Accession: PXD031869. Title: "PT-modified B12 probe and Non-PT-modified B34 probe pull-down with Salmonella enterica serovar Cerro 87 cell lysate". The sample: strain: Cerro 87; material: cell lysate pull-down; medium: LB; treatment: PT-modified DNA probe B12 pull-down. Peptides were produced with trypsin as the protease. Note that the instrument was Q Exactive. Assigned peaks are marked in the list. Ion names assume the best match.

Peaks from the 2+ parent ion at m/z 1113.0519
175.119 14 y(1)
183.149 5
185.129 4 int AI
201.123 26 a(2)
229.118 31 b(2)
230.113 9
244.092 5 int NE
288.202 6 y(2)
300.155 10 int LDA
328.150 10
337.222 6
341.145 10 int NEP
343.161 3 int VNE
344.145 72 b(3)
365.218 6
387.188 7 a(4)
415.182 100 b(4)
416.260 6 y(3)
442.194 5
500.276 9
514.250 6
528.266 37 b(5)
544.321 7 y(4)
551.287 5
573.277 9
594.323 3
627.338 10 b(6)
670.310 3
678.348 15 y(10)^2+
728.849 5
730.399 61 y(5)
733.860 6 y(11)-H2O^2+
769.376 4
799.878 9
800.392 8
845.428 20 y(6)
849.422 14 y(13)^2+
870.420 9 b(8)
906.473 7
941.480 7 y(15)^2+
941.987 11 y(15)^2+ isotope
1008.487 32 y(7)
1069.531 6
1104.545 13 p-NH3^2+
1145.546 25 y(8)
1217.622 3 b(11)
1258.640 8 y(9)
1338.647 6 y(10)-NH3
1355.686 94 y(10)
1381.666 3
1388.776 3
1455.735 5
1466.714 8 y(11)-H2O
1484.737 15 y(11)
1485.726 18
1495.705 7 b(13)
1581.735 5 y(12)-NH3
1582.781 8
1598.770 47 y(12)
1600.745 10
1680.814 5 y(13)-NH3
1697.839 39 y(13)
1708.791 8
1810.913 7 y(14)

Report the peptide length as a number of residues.
Peptide length = 18 residues.

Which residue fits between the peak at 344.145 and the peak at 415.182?
With a residue mass of 71.037, alanine (A) matches the gap of 71.037.

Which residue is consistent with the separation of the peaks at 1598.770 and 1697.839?
A residue mass of 99.068, that of valine (V), matches the observed gap of 99.069.

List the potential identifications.
DLDAIVNEPLHYDWQQLR
Confidence: 99%
Not ruled out: none

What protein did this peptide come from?
Ribonucleoside-diphosphate reductase (nrdA, A0A2T9QC42), residues 586 to 603; number of other genes with the same peptide: 1.

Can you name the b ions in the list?
b2, b3, b4, b5, b6, b8, b11 and b13.

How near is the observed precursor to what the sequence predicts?
Computed m/z 1113.0529, giving -0.9 ppm error.